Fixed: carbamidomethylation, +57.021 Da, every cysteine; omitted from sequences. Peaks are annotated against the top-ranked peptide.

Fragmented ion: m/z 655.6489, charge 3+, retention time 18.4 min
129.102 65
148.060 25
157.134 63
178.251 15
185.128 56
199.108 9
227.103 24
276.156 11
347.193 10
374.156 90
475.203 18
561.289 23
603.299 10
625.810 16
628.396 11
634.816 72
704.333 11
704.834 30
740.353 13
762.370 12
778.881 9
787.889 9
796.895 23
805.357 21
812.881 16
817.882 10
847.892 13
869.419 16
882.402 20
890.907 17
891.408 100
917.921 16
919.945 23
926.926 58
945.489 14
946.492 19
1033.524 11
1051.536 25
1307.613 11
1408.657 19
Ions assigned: 148.060 [y1 +E] | 374.156 [y3 +PE] | 475.203 [y4 +T] | 603.299 [y5 +K] | 805.357 [y7 +SD] | 890.907 [y17 2+] | 185.128 [b2 +IA] | 945.489 [b10] | 882.402 [y17-NH3 2+] | 917.921 [y18-NH3 2+] | 787.889 [b16-NH3 2+] | 157.134 [a2]
Candidate: IASGFRQGGASQSDKTPEE (90%)
Modified residues: none; Monoisotopic mass: 1963.9235 Da; Share of listed intensity explained: 35%; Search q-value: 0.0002; From protein: Solute carrier family 2, facilitated glucose transporter member 1 (SLC2A1, P11166); Organism: Homo sapiens; Residues whose order the peaks leave open: I1-A2, S3-A10, S11-Q12, S13-D14, P17-E18

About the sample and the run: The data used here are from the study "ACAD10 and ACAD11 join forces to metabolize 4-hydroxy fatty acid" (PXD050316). The sample was prepared from Homo sapiens. The sample: material: cell lysate affinity pull-down; extract: anti-HA pull-down. Digest: Glu-C. Instrument: Orbitrap Fusion Lumos; fragmentation: HCD.